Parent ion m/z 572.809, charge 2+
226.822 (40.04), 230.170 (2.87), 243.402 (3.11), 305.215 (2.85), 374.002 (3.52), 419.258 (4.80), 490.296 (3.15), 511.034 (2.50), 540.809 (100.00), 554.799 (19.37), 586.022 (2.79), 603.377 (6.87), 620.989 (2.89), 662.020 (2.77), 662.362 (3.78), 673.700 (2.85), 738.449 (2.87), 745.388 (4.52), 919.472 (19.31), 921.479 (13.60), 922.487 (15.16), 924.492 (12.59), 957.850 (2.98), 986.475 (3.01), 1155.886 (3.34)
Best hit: [TMTpro]-NAIYGM[Oxidation]R
Conf.: fairly high
Theoretical neutral mass: 1143.6031 Da | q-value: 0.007 | Protein match: Protein translocase subunit SecA (secA, Q6MR29) | Location: 644-650 | Protein's organism: Bdellovibrio bacteriovorus | Precursor neutral mass: 1143.603 Da
Assigned peaks: 540.81 p-CH4SO++, 603.38 b3, 419.26 b1, 662.36 y6-CH4SO, 490.30 b2, 305.22 intact tag

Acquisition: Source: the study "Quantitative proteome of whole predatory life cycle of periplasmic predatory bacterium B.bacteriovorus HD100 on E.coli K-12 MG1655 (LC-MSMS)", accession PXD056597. Organism of origin: Bdellovibrio bacteriovorus HD100. The sample: strain: HD100 and K-12 MG1655; material: cell pellet; genotype: wild type; medium: Ca/HEPES buffer. The proteins underwent trypsin digestion. Acquisition instrument: Orbitrap Fusion Lumos.